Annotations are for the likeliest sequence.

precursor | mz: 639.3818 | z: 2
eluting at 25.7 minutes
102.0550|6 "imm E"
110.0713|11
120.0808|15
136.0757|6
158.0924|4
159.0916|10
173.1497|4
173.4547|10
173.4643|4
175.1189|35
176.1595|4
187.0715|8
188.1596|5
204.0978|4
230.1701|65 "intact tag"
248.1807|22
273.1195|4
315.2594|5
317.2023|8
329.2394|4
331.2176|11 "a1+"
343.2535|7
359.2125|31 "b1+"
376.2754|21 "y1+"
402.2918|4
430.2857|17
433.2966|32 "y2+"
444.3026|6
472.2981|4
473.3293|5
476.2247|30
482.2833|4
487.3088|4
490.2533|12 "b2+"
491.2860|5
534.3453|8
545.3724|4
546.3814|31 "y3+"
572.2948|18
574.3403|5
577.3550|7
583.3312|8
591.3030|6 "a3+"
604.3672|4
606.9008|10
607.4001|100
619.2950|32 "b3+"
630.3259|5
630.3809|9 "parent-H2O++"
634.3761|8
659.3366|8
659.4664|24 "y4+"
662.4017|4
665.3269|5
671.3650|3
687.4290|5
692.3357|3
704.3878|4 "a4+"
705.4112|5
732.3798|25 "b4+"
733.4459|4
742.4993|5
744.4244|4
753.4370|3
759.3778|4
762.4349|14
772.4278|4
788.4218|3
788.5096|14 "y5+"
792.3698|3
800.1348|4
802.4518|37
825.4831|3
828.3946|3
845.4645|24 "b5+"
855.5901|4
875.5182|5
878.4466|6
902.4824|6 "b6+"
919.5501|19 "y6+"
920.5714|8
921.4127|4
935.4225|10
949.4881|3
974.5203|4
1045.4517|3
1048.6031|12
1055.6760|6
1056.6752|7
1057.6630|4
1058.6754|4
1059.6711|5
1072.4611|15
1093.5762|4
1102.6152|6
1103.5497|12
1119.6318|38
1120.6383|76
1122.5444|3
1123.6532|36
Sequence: [TMT6plex]-EMELLGK[TMT6plex]
Probability: 0.99
Alternative assignments: none found
Modifications: a TMT 6/10/11-plex tag on the N-terminus and a TMT 6/10/11-plex tag on K7; Formula: C51[13C]8H102N10[15N]2O16S; Calculated monoisotopic mass: 1276.7467 Da; Mass error: +1.9 ppm; Bond coverage: 6 of 6; From protein: Autophagy-related protein 16-1 (ATG16L1, Q676U5); Position in protein: 484-490; Organism: Homo sapiens; Order not fixed by the main ion series: none
Likely also present: [TMT6plex]-LGSSLDWDR (2+), giving y1+ at 175.12, y3+ at 476.22, b3+ at 487.31, b4+ at 574.34, b6+ at 802.45, y8+ at 935.42, b8+ at 1103.55

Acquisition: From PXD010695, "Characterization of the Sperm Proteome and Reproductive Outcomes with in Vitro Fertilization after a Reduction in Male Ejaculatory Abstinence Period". Organism of origin: Homo sapiens. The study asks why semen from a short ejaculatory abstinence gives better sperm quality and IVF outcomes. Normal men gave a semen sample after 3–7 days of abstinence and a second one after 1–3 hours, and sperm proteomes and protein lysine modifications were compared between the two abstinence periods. Sample conditions: material: sperm from semen; clinical group: normal. The enzyme used for digestion was trypsin. These are HCD spectra acquired on Orbitrap Fusion.